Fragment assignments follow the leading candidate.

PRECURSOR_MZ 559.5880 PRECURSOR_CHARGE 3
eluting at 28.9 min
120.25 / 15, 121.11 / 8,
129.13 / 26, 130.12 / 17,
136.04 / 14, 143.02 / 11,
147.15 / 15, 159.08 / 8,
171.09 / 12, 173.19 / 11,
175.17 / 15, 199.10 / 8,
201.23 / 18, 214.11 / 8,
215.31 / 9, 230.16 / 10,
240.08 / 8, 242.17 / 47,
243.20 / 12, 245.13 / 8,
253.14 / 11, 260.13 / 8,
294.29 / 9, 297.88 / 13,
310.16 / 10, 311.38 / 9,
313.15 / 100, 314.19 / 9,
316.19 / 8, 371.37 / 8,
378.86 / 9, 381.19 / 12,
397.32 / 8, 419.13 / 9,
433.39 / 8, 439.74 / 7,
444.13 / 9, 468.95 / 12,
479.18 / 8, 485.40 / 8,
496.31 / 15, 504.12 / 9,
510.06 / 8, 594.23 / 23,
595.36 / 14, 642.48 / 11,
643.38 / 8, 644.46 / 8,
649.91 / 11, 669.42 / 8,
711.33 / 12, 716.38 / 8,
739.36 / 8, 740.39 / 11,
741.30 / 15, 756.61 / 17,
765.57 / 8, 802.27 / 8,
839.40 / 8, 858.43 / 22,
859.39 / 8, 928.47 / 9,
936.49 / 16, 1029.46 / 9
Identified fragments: y5(2+) = 313.15, y1-H2O = 129.13, y8 = 936.49, y1 = 147.15, b6 = 741.30, y4 = 496.31, imm(Y) = 136.04, y8(2+) = 468.95, y3 = 381.19, y2 = 310.16, y7 = 839.40, y13(2+) = 765.57, b2 = 245.13, b6(2+) = 371.37
Proposed sequence: FPEDHDPTIEDAYK
Confidence: firm, 99%
Formula: C75H105N17O27
Calculated monoisotopic mass: 1675.7366 Da
Precursor error: +3.3 ppm
Backbone bonds with an ion: 9 of 13
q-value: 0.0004

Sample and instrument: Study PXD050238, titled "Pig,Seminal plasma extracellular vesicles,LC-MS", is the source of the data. The biological material was derived from Sus scrofa domesticus. Conditions of this sample: strain: Yorkshire; material: seminal plasma extracellular vesicles; extract: ultracentrifugation-isolated vesicles, urea lysis, FASP trypsin digest. Enzymatic digestion was performed using trypsin. Measured on Orbitrap Fusion (HCD). Fragment masses are of low resolution, good to about 0.5 m/z.